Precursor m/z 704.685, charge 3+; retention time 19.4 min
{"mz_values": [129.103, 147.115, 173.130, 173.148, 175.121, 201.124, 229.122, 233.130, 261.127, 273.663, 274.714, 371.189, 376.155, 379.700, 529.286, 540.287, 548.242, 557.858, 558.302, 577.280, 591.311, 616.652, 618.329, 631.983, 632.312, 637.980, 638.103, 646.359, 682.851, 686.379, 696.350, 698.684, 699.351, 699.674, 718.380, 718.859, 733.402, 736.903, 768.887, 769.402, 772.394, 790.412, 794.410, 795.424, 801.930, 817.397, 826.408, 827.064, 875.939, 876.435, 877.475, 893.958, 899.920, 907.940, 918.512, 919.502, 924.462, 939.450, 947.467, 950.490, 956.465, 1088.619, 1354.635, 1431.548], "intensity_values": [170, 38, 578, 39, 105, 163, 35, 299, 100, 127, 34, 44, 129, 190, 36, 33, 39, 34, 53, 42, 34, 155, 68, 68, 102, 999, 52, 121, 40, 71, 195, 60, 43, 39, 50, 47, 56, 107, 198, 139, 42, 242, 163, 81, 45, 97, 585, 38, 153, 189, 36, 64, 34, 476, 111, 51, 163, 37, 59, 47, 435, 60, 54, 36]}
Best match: SLPYDTAEM[Oxidation]GLKGSPTSVSR (99%)
PTMs: oxidation on M9; Elemental formula: C89H146N24O33S; Matched intensity: 70%; Cleavages seen: 13 of 19; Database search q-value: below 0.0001; Species: Acididesulfobacillus acetoxydans; Observed mass: 2111.033 Da
Fragment assignments: 175.121 y1+, 646.359 y6+, 733.402 y7+, 790.412 y8+, 918.512 y9+, 1088.619 y11+, 618.329 y12++, 682.851 y13++, 718.380 y14++, 768.887 y15++, 826.408 y16++, 907.940 y17++, 956.465 y18++, 637.980 y18+++, 201.124 b2+, 772.394 y8-H2O+, 794.410 y16-CH4SO++, 817.397 y16-H2O++, 875.939 y17-CH4SO++, 924.462 y18-CH4SO++, 947.467 y18-H2O++, 173.130 a2+, 698.684 prec-H2O+++, 233.130 internal PY-CO, 261.127 internal PY, 376.155 internal PYD, 548.242 internal PYDTA, 876.435 y17-CH4SO++ isotope

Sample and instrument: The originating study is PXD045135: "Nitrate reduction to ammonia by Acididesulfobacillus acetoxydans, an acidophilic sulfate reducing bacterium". The sample material stems from Acididesulfobacillus acetoxydans. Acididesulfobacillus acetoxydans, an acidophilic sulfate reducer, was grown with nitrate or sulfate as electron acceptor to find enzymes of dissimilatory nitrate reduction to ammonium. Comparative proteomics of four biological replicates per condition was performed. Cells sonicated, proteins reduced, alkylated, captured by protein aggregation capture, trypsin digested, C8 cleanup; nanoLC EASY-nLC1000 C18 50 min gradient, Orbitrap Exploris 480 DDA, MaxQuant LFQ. Sample conditions: strain: DSM 29876; material: cells; medium: anoxic basal medium with glycerol and yeast extract; time: mid-exponential phase; treatment: nitrate as electron acceptor (20 mM nitrate). The protein sample was treated with trypsin for digestion. Data were collected with HCD fragmentation on Orbitrap Exploris 480.